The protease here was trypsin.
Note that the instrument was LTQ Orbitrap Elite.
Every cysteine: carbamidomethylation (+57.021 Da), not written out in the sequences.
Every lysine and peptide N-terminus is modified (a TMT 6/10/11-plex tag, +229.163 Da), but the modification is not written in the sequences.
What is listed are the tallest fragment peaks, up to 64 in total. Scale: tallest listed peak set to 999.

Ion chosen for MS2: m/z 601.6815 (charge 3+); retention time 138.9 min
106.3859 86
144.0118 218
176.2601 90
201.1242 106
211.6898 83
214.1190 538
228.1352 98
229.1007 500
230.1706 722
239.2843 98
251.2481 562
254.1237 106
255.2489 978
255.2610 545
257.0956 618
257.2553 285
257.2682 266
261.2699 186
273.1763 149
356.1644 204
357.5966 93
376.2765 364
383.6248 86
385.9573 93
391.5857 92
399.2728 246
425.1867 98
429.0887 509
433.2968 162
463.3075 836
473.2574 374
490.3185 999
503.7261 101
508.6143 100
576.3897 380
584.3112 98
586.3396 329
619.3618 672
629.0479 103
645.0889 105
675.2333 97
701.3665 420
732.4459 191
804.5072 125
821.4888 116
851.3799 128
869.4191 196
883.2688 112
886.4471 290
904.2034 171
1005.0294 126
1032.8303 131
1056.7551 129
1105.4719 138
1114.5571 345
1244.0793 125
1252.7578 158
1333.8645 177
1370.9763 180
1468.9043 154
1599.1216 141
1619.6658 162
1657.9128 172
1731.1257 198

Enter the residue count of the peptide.
Its length is 12 residues.

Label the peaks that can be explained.
376.28 y1 +K, 463.31 y2 +S, 576.39 y3 +I, 804.51 y5 +DL, 473.26 b2 +QD, 586.34 b3 +L, 701.37 b4 +D, 886.45 b6 +QG, 1114.56 b8 +LD, 869.42 b6-NH3, 230.17 whole tag

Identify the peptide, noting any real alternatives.
1) QDLDQGLDLISK [99%]

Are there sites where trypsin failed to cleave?
Zero.